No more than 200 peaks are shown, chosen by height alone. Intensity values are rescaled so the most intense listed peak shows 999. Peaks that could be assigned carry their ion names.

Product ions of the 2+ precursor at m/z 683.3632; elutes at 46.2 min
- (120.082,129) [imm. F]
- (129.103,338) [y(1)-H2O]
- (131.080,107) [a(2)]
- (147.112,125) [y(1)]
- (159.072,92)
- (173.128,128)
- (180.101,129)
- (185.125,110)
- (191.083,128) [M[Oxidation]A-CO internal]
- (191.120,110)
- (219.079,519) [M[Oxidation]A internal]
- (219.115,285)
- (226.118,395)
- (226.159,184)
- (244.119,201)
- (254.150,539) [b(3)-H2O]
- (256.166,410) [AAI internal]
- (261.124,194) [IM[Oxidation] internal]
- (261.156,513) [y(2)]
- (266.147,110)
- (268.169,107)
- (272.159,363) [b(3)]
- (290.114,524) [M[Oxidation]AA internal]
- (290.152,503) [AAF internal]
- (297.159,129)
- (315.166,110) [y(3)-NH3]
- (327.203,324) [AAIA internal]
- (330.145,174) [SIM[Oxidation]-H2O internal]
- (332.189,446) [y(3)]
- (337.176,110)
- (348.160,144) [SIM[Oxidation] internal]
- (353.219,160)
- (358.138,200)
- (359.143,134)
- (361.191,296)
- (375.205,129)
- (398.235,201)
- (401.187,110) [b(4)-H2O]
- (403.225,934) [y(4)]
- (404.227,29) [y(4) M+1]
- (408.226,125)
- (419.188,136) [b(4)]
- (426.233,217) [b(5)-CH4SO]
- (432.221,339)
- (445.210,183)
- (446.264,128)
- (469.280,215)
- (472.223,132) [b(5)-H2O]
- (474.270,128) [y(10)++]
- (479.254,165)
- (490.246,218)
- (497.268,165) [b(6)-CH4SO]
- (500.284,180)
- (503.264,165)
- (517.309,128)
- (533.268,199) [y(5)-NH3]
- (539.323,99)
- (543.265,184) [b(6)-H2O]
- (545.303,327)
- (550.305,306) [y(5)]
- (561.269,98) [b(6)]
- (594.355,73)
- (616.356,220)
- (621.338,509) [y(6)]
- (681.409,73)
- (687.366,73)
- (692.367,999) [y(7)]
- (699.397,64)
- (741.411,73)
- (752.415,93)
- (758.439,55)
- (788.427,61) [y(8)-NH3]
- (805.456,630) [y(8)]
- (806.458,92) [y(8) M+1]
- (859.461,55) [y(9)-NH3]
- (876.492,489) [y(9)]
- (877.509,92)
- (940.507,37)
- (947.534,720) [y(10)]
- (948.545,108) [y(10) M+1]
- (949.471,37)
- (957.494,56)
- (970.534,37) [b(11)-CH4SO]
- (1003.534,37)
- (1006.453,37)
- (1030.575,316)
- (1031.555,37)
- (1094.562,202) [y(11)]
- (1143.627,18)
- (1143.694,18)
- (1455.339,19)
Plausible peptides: {"ASIM[Oxidation]AAIAAFAANK": "secure, 99%"}
Modifications: oxidation on M4
Formula: C60H100N16O18S
Precursor mass error: -0.3 ppm
Bond coverage: 11 of 13
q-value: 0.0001
Neutral mass: 1364.712 Da
Stretches of unproven order: A1-I3

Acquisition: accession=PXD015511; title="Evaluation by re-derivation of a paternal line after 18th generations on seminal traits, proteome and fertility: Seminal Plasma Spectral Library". Taxon: Oryctolagus cuniculus. The study asks whether 18 generations of selection for daily weight gain in a paternal rabbit line changed semen traits, the seminal plasma and sperm proteome, and fertility, by comparing two groups re-derived from vitrified embryos. These runs form a spectral library: a pool of seminal plasma from both groups, split into gel slices and run in data-dependent mode to support later SWATH quantification. Pooled seminal plasma was resolved by 1D SDS-PAGE into 5 slices, in-gel trypsin digested, and analysed by nano-LC (C18, 30 min gradient) on a TripleTOF 5600 in data-dependent acquisition for a spectral library. Experimental condition: strain: paternal line R; material: seminal plasma; extract: 1D SDS-PAGE gel slices, in-gel trypsin digest. The proteins underwent trypsin digestion. These spectra were measured on TripleTOF 5600.